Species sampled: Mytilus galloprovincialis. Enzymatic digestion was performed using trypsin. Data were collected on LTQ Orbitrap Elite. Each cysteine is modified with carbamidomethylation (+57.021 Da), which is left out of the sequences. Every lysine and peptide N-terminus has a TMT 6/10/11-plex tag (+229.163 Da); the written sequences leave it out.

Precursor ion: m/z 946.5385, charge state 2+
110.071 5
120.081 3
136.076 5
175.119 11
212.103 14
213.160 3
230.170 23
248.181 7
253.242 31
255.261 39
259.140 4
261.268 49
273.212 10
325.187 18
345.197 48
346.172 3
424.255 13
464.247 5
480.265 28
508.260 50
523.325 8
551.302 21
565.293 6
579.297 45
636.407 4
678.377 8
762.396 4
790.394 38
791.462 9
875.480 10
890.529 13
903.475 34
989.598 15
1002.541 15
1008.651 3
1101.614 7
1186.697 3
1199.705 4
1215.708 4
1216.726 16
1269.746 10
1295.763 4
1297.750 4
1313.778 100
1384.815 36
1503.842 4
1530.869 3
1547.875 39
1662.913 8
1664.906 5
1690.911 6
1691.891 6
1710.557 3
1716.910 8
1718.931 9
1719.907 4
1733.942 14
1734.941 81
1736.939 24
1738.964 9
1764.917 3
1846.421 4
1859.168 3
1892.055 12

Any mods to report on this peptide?
No modifications to list.

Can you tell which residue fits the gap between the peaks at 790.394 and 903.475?
Subtraction gives 113.081, which matches the residue mass of leucine or isoleucine (L/I) (113.084).

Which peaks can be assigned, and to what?
175.119 → y1
464.247 → y4
565.293 → y5
678.377 → y6
791.462 → y7
890.529 → y8
989.598 → y9
1216.726 → y11
1313.778 → y12
1384.815 → y13
1547.875 → y14
345.197 → b1
508.260 → b2
579.297 → b3
790.394 → b5
903.475 → b6
1002.541 → b7
1101.614 → b8
259.140 → y2-17
346.172 → y3-17
1199.705 → y11-17
1295.763 → y12-18
480.265 → a2
551.302 → a3
762.396 → a5
875.480 → a6
212.103 → PN internal
213.160 → IV internal
325.187 → PNI internal
424.255 → PNIV internal
523.325 → PNIVV internal
636.407 → PNIVVL internal
136.076 → immonium Y
230.170 → intact tag

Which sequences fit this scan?
DYAPNIVVLITTSTR (confident)

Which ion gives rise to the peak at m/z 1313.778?
The peak at m/z 1313.778 is the ion y12, which here means the last 12 residues (PNIVVLITTSTR), charge 1+.